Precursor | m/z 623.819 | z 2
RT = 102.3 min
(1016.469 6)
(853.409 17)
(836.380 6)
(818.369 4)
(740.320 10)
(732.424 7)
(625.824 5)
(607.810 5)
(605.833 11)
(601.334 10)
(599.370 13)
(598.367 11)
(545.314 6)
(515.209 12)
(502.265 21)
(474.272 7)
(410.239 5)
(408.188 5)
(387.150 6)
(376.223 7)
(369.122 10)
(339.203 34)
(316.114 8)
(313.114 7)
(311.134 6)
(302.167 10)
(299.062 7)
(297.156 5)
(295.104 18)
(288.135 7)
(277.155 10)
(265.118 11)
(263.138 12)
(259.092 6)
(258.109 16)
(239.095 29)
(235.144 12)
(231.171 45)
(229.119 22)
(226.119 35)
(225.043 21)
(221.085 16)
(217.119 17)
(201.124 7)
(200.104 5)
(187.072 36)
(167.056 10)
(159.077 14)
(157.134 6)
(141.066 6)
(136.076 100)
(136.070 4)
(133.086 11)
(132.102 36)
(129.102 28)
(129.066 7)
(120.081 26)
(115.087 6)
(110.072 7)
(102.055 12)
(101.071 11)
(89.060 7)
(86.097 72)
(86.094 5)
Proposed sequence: GEEQAPQLYVL
How sure: 0.90
Mods: none
Explained intensity: 50%
Bonds covered: 7 of 10
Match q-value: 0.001
From protein: Sialidase-1 (NEU1, Q99519)
Assigned peaks:
y1 132.102
y2 231.171
y6 732.424
b2 187.072
b3 316.114
b5 515.209
b7 740.320
b8 853.409
b9 1016.469
y3-H2O 376.223
b8-NH3 836.380
a2 159.077
internal-QAP 297.156
internal-PQL 339.203
internal-EEQ 387.150
internal-APQL 410.239
internal-PQLY 502.265
internal-PQLYV 601.334
imm(L/I) 86.097
imm(Q) 101.071
imm(E) 102.055
imm(Y) 136.076

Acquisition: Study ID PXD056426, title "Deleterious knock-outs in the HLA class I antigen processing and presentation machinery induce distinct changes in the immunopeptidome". The biological material was derived from Homo sapiens. The sample: strain: HAP1; material: cultured cells; extract: HLA class I immunopeptides (W6/32 immunoprecipitation). The peptides went into the measurement without being digested by a protease. The peptide ions were fragmented by HCD; the mass spectrometer was Q Exactive HF.